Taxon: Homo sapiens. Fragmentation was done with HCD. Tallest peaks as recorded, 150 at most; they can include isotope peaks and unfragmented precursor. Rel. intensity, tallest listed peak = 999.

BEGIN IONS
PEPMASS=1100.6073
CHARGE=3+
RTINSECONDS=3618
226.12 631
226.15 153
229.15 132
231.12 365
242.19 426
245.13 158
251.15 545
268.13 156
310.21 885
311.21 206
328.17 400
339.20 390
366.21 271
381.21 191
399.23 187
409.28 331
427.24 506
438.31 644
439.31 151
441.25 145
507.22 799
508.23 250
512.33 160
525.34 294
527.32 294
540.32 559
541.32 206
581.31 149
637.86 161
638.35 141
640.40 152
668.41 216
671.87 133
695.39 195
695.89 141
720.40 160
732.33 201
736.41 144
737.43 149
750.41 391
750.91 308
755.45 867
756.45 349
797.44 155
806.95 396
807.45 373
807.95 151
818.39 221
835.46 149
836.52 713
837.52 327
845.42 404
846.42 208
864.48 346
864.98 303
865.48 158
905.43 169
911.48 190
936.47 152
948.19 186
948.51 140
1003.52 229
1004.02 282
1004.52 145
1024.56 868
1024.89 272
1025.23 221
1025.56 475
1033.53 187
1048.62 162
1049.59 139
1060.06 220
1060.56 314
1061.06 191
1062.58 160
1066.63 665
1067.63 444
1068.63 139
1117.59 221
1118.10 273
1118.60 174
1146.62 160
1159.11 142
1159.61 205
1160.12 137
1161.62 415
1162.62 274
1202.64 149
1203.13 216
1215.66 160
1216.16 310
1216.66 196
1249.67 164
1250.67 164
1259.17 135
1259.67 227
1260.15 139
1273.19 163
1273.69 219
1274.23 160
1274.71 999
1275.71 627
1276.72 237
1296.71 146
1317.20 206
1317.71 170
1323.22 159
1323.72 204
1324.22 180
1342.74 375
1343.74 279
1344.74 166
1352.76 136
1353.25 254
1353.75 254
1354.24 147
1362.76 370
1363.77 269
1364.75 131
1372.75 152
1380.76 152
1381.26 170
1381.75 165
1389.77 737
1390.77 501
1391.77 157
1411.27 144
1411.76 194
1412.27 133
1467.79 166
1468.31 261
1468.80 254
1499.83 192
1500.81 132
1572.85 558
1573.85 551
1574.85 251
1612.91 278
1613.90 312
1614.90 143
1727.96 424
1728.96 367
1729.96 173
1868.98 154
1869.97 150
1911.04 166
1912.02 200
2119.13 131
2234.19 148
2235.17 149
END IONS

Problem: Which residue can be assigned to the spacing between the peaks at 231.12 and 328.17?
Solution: The match is proline (P): gap 97.05, residue mass 97.05.

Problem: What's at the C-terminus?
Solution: Proline, symbol P.

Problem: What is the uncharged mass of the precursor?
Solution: 3298.800 Da, i.e. (m/z − 1.00728) × 3.

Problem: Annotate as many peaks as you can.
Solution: internal PQ at 226.12; internal PK at 226.15; y2 at 229.15; b2 at 231.12; internal LK at 242.19; internal PF at 245.13; internal LH at 251.15; internal PVL at 310.21; internal PVL M+1 at 311.21; b3 at 328.17; internal PQI at 339.20; y3 at 366.21; b4 at 427.24; internal PVLK at 438.31; internal PVLK M+1 at 439.31; internal MPVL at 441.25; internal PFFD at 507.22; internal PFFD M+1 at 508.23; a5 at 512.33; internal PVLKS at 525.34; b5 at 540.32; b5 M+1 at 541.32; y11-H2O++ at 637.86; y12++ at 695.39; y12++ M+1 at 695.89; b13-H2O++ at 720.40; internal PFFDPQ at 732.33; b7-H2O at 737.43; b7 at 755.45; b7 M+1 at 756.45; y14-H2O++ at 806.95; y14-H2O++ M+1 at 807.45; y14-H2O++ M+2 at 807.95; y7 at 835.46; y15++ at 864.48; y15++ M+1 at 864.98; y15++ M+2 at 865.48; y9-H2O at 1033.53; b10-H2O at 1048.62; b10-NH3 at 1049.59; y18-H2O++ at 1060.06; y18-NH3++ at 1060.56; y18-NH3++ M+1 at 1061.06; b10 at 1066.63; b10 M+1 at 1067.63; b10 M+2 at 1068.63; y19++ at 1117.59; y19++ M+1 at 1118.10; y19++ M+2 at 1118.60; y21-H2O++ at 1215.66; y21-NH3++ at 1216.16; y21-NH3++ M+1 at 1216.66; y22++ at 1273.19; y22++ M+1 at 1273.69; y11-H2O at 1274.71; y11-H2O M+1 at 1275.71; y11-H2O M+2 at 1276.72; y12-NH3 at 1372.75; y24++ at 1380.76; y24++ M+1 at 1381.26; y24++ M+2 at 1381.75; y12 at 1389.77; y12 M+1 at 1390.77; y12 M+2 at 1391.77; b25++ at 1411.27; b25++ M+1 at 1411.76; b25++ M+2 at 1412.27; b26++ at 1467.79; b26++ M+1 at 1468.31; b26++ M+2 at 1468.80; b14 at 1572.85; b14 M+1 at 1573.85; b14 M+2 at 1574.85; y14-H2O at 1612.91; y14-H2O M+1 at 1613.90; y14-H2O M+2 at 1614.90; y15 at 1727.96; y15 M+1 at 1728.96; y15 M+2 at 1729.96; b17 at 1911.04; y19 at 2234.19; y19 M+1 at 2235.17

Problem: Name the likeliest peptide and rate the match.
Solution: VMPVLKSPTIPFFDPQIPKLTDLENLHLP
Estimated confidence: very high, 99%

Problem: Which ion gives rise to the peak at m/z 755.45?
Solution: The peak at m/z 755.45 belongs to b7, i.e. the first 7 residues (VMPVLKS), charge 1+.

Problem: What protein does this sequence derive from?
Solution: Beta-casein (CSN2, P05814), residues 114 to 142.

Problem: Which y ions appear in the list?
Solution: y2, y3, y7, y12, y15, y19, y22 and y24.

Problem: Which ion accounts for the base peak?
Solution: m/z 1274.71 corresponds to y11-H2O, i.e. the last 11 residues (KLTDLENLHLP), charge 1+ after loss of water.